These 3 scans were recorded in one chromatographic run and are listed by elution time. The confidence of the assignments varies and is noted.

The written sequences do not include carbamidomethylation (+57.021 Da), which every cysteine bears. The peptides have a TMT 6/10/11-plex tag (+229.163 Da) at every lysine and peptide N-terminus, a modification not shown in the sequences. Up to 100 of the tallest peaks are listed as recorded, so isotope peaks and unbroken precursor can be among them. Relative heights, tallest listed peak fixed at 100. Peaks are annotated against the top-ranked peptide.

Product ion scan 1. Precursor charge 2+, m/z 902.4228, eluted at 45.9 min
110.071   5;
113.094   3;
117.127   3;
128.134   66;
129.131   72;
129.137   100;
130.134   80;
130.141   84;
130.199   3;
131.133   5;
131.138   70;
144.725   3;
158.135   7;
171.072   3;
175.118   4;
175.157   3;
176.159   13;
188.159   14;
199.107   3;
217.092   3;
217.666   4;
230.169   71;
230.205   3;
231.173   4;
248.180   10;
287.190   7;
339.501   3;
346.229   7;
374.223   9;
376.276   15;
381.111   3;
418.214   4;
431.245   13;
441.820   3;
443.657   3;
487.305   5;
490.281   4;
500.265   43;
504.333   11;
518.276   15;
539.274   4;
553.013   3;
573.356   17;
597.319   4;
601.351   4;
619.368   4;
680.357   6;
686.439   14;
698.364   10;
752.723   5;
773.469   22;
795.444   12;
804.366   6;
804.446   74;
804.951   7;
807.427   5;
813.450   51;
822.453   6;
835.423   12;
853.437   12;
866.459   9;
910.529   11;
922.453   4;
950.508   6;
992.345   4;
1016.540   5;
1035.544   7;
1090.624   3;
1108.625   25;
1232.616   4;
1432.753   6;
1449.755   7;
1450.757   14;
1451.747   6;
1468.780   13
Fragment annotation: y_1 376.276 | y_2 504.333 | b_1 287.190 | b_2 374.223 | b_3 431.245 | y_2-NH3 487.305 | y_3-H3PO4 573.356 | y_4-H3PO4 686.439 | y_5-H3PO4 773.469 | y_6-H3PO4 910.529 | y_8-H3PO4 1108.625 | b_4-H3PO4 500.265 | b_5-H3PO4 597.319 | b_6-H3PO4 698.364 | b_7-H3PO4 835.423 | b_7-H3PO4++ 418.214 | b_8-H3PO4 922.453 | b_9-H3PO4 1035.544 | b_9-H3PO4++ 518.276 | a_2 346.229 | precursor-H3PO4++ 853.437 | immonium H 110.071 | intact tag 230.169 | reporter ion 128.134 | reporter ion 129.131 | reporter ion 129.137 | reporter ion 130.134 | reporter ion 130.141 | reporter ion 131.133 | reporter ion 131.138 | intact tag isotope 231.173
What it could be:
- GSGS(ph)PTHSLS(ph)QK - favoured
- GSGSPT(ph)HSLS(ph)QK - outside chance
The fragments leave the site open.
Precursor neutral mass: 1802.831 Da

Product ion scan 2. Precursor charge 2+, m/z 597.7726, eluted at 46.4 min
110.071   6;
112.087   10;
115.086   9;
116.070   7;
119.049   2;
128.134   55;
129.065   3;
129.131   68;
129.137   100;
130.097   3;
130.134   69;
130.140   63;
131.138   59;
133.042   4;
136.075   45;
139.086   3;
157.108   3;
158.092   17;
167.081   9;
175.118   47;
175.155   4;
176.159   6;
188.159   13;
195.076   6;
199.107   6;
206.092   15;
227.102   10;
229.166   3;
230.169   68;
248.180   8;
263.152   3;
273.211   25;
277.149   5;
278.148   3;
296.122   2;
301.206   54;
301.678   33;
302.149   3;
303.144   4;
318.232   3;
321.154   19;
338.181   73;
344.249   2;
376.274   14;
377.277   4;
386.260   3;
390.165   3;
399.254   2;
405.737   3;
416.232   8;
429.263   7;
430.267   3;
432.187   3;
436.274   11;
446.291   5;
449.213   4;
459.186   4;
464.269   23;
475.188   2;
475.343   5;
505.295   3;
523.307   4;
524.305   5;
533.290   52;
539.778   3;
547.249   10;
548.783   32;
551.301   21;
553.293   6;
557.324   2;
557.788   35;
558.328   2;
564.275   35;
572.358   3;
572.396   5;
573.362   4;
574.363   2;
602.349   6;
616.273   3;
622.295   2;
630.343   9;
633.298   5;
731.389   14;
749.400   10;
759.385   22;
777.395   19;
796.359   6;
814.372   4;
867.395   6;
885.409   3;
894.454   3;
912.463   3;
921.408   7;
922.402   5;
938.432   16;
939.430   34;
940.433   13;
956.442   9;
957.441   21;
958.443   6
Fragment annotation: y_1 175.118 | y_2 338.181 | y_4 564.275 | b_1 301.206 | b_2 464.269 | y_1-H2O 157.108 | y_1-NH3 158.092 | y_2-NH3 321.154 | y_3-H2O 449.213 | y_4-NH3 547.249 | y_5-H3PO4 633.298 | y_6-H3PO4 796.359 | b_3-H3PO4 533.290 | b_4-H3PO4 630.343 | b_5-H3PO4 759.385 | a_1 273.211 | a_2 436.274 | precursor-H3PO4++ 548.783 | internal PE-CO 199.107 | internal PE 227.102 | internal PEY 390.165 | immonium R-NH3 112.087 | immonium Y 136.075 | intact tag 230.169 | reporter ion 128.134 | reporter ion 129.131 | reporter ion 129.137 | reporter ion 130.134 | reporter ion 130.140 | reporter ion 131.138
What it could be:
- AYS(ph)PEYR - secure
Monoisotopic mass: 1193.5321 Da | Precursor neutral mass: 1193.531 Da

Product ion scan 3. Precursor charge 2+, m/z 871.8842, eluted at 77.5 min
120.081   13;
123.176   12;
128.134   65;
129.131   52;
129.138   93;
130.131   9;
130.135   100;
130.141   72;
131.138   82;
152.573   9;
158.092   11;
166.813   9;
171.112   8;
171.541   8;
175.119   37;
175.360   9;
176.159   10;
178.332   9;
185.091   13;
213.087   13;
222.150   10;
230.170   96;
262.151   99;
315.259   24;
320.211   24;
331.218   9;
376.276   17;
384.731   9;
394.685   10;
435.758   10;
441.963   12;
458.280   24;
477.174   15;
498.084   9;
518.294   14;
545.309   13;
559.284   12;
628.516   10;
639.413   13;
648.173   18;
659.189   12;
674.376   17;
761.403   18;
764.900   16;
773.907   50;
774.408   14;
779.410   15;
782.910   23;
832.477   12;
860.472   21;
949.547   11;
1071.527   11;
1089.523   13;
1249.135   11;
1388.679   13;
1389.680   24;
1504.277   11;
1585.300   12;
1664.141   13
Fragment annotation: y_1 175.119 | y_2 262.151 | b_2 458.280 | b_3 545.309 | y_1-NH3 158.092 | y_5-H3PO4 559.284 | b_4-H2O 674.376 | b_5-H3PO4 761.403 | b_6-H3PO4 860.472 | a_1 315.259 | immonium F 120.081 | intact tag 230.170 | reporter ion 128.134 | reporter ion 129.131 | reporter ion 129.138 | reporter ion 130.131 | reporter ion 130.135 | reporter ion 130.141 | reporter ion 131.138
What it could be:
- IDSFS(ph)VQS(ph)LDSR - probable
- IDS(ph)FSVQS(ph)LDSR - outside chance
The fragments leave the site open.
Monoisotopic mass: 1741.7528 Da | Precursor neutral mass: 1741.754 Da

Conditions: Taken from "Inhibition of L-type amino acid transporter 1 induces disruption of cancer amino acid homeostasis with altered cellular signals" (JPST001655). In terms of species, the sample is from Homo sapiens. Protease used: trypsin. Instrument for these spectra: Q Exactive.